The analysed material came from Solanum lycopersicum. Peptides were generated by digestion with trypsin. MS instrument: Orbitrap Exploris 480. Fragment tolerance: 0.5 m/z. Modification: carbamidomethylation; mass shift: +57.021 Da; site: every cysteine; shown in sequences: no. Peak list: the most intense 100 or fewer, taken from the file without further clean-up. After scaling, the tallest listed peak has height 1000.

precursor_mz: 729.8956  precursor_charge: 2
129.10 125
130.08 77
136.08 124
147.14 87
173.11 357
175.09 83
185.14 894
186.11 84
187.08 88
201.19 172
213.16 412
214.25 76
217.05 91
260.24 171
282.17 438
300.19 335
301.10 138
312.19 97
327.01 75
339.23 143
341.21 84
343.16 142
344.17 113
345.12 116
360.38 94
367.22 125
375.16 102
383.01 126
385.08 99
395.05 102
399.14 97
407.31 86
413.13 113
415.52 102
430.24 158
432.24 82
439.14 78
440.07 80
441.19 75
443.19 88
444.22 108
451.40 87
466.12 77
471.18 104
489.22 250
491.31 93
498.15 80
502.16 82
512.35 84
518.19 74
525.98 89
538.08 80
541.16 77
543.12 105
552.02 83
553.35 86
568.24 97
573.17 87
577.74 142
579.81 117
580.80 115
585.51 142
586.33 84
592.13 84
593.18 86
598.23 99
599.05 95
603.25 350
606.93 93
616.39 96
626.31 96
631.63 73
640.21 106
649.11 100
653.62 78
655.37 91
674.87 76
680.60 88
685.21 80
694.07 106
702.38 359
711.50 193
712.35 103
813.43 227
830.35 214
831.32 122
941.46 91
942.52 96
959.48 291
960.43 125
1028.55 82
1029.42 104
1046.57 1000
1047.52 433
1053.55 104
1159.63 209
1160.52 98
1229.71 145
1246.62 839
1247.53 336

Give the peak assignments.
| m/z | ion |
|---|---|
| 129.10 | y1-H2O |
| 147.14 | y1 |
| 185.14 | a2 |
| 213.16 | b2 |
| 260.24 | y2 |
| 282.17 | b3-H2O |
| 300.19 | b3 |
| 375.16 | y3 |
| 413.13 | b4 |
| 432.24 | y4 |
| 489.22 | y5 |
| 603.25 | y6 |
| 680.60 | y13++ |
| 685.21 | y7-NH3 |
| 702.38 | y7 |
| 813.43 | y8-NH3 |
| 830.35 | y8 |
| 831.32 | y8 M+1 |
| 941.46 | y9-H2O |
| 959.48 | y9 |
| 960.43 | y9 M+1 |
| 1028.55 | y10-H2O |
| 1046.57 | y10 |
| 1047.52 | y10 M+1 |
| 1159.63 | y11 |
| 1160.52 | y11 M+1 |
| 1246.62 | y12 |
| 1247.53 | y12 M+1 |

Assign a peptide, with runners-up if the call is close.
VISISEQVNGGDIK [99%]

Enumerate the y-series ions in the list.
y1, y2, y3, y4, y5, y6, y7, y8, y9, y10, y11, y12 and y13.

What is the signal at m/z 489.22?
The peak at m/z 489.22 is assigned to y5, which represents the last 5 residues (GGDIK), charge 1+.

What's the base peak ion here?
m/z: 1046.57 | Ion: y10 | Description: the last 10 residues (SEQVNGGDIK), charge 1+

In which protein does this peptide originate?
Uncharacterized protein (LOC101254946, A0A3Q7F9P0), residues 173 to 186.